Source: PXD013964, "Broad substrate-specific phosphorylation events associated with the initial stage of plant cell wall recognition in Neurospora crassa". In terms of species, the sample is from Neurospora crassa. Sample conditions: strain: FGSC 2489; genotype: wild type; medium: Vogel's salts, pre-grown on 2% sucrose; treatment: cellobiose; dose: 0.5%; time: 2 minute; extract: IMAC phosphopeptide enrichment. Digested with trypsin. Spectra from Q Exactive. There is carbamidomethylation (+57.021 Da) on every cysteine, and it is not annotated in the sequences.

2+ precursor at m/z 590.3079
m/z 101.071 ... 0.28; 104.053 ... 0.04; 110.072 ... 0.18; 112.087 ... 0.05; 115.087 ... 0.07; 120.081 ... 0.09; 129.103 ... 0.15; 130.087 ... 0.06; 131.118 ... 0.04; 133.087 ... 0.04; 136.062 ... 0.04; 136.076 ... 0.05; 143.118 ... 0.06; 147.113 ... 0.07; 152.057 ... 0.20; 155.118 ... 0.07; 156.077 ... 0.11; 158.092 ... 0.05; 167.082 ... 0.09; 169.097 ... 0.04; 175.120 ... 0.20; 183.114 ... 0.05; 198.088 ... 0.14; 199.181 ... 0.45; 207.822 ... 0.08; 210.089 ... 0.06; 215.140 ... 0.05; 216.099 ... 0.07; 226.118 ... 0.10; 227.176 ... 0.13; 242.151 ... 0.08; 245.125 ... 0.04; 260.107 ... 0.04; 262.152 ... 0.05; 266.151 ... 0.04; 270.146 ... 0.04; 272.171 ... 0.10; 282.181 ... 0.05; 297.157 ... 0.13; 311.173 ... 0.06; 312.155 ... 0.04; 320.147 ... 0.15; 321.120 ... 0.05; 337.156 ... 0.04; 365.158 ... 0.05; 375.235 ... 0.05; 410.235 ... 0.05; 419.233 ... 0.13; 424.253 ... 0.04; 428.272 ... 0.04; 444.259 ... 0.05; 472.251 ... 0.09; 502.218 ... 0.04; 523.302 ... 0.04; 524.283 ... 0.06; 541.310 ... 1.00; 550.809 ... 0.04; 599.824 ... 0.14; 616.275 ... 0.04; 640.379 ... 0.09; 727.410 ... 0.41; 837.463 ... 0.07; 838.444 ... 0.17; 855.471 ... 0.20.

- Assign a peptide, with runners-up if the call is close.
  {"LLQSVPS(ph)LSR": "secure, 99%"}

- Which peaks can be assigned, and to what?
  175.120,y1
262.152,y2
375.235,y3
320.147,y5++
227.176,b2
158.092,y1-NH3
245.125,y2-NH3
444.259,y4-H3PO4
541.310,y5-H3PO4
640.379,y6-H3PO4
727.410,y7-H3PO4
855.471,y8-H3PO4
424.253,b4-H2O
199.181,a2
198.088,internal QS-H2O
216.099,internal QS
242.151,internal LQ
101.071,immonium Q
112.087,immonium R-NH3

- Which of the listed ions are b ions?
  b2.

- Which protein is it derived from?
  Sterol 3-beta-glucosyltransferase (apg-12, Q7S1I0), residues 211 to 220.

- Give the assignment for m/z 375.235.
  The peak at m/z 375.235 comes from y3, that is, the last 3 residues (LSR), charge 1+.